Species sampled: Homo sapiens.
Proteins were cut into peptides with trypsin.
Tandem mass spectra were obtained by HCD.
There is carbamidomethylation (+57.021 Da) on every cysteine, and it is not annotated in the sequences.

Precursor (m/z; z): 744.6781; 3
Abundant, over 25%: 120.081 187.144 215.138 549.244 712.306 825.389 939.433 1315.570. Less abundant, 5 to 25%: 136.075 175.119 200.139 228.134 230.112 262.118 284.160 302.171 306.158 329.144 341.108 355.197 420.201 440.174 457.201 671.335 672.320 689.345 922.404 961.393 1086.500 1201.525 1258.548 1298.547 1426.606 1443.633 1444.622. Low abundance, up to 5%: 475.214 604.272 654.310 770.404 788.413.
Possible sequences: {"TISASTQVQ[Deamidated]GGDFNLYENMR": "probable", "TISASTQVQGGDFNLYENMR with an M+1 precursor": "unlikely"}
Formula: C94H146N26O35S; Calculated mass: 2231.0165 Da; Error: -1.8 ppm; Share of listed intensity explained: 92%; Bonds covered: 15 of 19; Protein: Dihydropyrimidinase-related protein 5 (DPYSL5, Q9BPU6); Position in protein: 412-431; Protein's organism: Homo sapiens; Measured neutral mass: 2231.012 Da; Residues whose order the peaks leave open: T1-I2, A4-Q7
Matched peaks under the best match: 120.081 -> immonium F, 136.075 -> immonium Y, 175.119 -> y1, 187.144 -> a2, 200.139 -> internal QV-CO, 215.138 -> b2, 228.134 -> internal QV, 230.112 -> internal TQ, 262.118 -> internal FN, 284.160 -> b3-H2O, 302.171 -> b3, 306.158 -> y2, 355.197 -> b4-H2O, 420.201 -> y3, 549.244 -> y4, 671.335 -> b7-H2O, 672.320 -> b7-NH3, 689.345 -> b7, 712.306 -> y5, 770.404 -> b8-H2O, 788.413 -> b8, 825.389 -> y6, 922.404 -> y7-NH3, 939.433 -> y7, 1086.500 -> y8, 1201.525 -> y9, 1258.548 -> y10, 1298.547 -> y11-NH3, 1315.570 -> y11, 1426.606 -> y12-H2O, 1444.622 -> y12